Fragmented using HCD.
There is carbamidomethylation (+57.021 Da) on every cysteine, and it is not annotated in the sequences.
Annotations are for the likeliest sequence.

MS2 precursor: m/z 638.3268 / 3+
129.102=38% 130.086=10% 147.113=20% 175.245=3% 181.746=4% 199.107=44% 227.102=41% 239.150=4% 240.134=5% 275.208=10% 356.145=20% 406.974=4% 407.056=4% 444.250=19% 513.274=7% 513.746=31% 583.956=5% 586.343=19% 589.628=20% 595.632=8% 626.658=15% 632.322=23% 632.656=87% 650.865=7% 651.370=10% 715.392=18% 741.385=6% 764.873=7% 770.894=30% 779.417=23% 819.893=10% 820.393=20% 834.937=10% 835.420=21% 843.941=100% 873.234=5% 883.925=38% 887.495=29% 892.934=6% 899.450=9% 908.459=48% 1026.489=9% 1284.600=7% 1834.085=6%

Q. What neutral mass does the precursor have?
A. Neutral mass = 3 × (m/z − 1.00728) = 1911.959 Da.

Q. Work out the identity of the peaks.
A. y1-18 129.102, y1-17 130.086, y1 147.113, a2 199.107, b2 227.102, y2 275.208, b3 356.145, y8(2+) 444.250, b8(2+) 513.746, y10(2+) 586.343, precursor-18(3+) 632.322, precursor-17(3+) 632.656, y11(2+) 650.865, y11(2+) M+1 651.370, y12(2+) 715.392, y13-17(2+) 770.894, y13(2+) 779.417, b14(2+) 819.893, y14-18(2+) 834.937, y14-17(2+) 835.420, y14(2+) 843.941, b15(2+) 883.925, y8 887.495, y15-18(2+) 899.450, y15(2+) 908.459, b8 1026.489

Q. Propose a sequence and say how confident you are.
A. PEEQEERKPSATQQKK (99%)